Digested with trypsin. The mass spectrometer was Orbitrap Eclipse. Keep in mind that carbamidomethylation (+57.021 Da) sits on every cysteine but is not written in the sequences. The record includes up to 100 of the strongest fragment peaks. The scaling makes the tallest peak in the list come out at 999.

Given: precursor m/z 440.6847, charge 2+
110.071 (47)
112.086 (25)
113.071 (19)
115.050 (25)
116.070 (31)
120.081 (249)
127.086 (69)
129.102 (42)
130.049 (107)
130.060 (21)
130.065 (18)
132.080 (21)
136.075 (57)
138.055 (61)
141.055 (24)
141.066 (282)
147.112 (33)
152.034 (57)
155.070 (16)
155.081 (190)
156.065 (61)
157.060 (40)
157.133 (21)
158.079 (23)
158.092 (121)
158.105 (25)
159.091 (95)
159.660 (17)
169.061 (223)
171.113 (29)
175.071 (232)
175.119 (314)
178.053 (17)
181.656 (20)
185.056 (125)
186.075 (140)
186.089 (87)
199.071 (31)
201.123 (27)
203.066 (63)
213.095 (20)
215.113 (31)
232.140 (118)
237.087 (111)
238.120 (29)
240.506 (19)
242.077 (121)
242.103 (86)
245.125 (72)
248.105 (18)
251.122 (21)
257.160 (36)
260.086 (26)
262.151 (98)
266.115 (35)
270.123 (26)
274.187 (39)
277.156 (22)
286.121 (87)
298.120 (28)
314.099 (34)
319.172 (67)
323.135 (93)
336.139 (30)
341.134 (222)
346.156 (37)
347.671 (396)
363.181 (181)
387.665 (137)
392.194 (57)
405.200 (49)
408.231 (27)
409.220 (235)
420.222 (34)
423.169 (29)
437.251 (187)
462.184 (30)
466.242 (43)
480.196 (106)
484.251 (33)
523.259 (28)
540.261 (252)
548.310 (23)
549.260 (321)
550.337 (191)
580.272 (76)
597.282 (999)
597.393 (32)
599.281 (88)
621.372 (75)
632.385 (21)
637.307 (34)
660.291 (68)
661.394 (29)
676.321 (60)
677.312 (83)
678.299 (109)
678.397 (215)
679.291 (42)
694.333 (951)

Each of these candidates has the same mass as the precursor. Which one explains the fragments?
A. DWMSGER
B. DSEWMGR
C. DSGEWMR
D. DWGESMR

(B)

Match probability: 0.99
Marked peaks:
112.086 imm R-NH3
158.092 y1-NH3
159.091 imm W
175.071 a2
175.119 y1
185.056 b2-H2O
203.066 b2
215.113 y2-NH3
232.140 y2
314.099 b3-H2O
346.156 y3-NH3
363.181 y3
549.260 y4
660.291 y5-H2O
678.299 y5
Probably co-isolated: ANPGMFSR (2+, m/z 440.21): b2 186.089, y2 262.151, y3 409.220, y4 540.261, y5 597.282, y6 694.333